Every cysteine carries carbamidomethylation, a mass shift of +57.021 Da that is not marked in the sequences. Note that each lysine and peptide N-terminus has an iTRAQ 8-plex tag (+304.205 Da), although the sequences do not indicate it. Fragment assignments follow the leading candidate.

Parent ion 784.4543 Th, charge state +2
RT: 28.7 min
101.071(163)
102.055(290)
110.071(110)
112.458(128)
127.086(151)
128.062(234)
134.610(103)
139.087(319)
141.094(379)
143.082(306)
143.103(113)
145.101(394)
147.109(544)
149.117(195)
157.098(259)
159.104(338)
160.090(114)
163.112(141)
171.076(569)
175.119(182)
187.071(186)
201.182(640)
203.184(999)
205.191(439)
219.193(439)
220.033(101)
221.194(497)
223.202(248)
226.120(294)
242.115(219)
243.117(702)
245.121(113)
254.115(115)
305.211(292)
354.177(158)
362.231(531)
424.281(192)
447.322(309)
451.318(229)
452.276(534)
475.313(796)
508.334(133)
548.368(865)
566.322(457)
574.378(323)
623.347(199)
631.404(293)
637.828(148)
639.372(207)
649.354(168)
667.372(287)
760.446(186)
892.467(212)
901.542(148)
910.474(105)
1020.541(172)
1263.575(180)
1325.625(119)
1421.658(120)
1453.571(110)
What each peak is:
451.32 y1
548.37 y2
901.54 y5
452.28 b1
566.32 b2
667.37 b3
892.47 b5
1020.54 b6
649.35 b3-H2O
424.28 a1
639.37 a3
101.07 immonium Q
305.21 cleaved tag
ID: FNTPQQPK (secure)
Elemental formula: C57[13C]14H114N18[15N]2O19
Calculated monoisotopic mass: 1566.8980 Da
Precursor mass error: -2.5 ppm
Intensity explained: 22%
Cleavages seen: 6 of 7

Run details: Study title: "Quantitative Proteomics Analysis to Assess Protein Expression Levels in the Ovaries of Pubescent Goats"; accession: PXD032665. This sample is of Capra hircus origin. Recorded for this sample: strain: Anhui white goat; material: ovary; itraq mix: prepubertal and pubertal ovaries. Proteins were digested with trypsin. Note that the instrument was Q Exactive HF.